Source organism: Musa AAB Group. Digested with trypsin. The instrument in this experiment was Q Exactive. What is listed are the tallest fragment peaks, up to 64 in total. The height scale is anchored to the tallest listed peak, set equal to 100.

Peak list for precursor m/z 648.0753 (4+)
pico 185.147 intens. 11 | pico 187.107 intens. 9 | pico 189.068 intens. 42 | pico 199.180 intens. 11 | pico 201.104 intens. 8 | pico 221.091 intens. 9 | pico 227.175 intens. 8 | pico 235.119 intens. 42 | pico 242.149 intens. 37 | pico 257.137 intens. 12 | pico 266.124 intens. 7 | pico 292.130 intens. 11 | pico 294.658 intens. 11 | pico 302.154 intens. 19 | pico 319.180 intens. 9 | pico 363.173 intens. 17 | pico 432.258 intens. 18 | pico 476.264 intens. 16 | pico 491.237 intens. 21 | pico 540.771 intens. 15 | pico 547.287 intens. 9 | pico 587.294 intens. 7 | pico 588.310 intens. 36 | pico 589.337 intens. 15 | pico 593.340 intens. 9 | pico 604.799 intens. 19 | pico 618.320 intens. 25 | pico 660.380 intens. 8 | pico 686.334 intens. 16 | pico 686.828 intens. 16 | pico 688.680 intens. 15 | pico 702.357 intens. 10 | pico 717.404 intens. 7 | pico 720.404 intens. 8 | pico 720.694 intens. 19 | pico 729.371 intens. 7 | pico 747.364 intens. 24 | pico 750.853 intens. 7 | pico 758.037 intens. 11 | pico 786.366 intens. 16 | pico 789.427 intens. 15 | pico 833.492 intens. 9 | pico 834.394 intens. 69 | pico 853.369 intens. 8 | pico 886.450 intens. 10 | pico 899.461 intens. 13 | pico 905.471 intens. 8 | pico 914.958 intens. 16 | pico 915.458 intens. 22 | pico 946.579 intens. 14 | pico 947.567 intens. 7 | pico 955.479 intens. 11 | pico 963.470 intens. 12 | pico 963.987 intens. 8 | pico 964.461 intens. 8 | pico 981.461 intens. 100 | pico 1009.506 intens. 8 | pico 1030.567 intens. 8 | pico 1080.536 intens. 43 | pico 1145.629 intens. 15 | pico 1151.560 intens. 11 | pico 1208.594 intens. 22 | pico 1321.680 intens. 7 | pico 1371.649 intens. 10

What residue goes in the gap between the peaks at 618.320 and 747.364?
The separation is 129.044, consistent with glutamate (E) at residue mass 129.043.

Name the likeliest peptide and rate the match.
- GMLQPHQLLAEYGAVFSEADREK (0.99)

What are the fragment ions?
y8 = 981.461, y7 = 834.394, y9 = 1080.536, b2 = 189.068, int(PH) = 235.119, int(LQ) = 242.149, y5 = 618.320, y6 = 747.364, y11 = 1208.594, y8 2+ = 491.237, y19 3+ = 720.694, y11 2+ = 604.799, b3 = 302.154, y3 = 432.258, int(LQPH) = 476.264, y14 2+ = 786.366, y12 2+ = 686.334, y9 2+ = 540.771, y16 2+ = 899.461, y17 2+ = 963.470, int(LL-CO) = 199.180, y10 = 1151.560, int(YGA) = 292.130, y12 = 1371.649, y4 = 547.287, int(YG) = 221.091, int(PHQLLA) = 660.380, b8 = 905.471, int(LL) = 227.175, int(HQ) = 266.124, y13 2+ = 750.853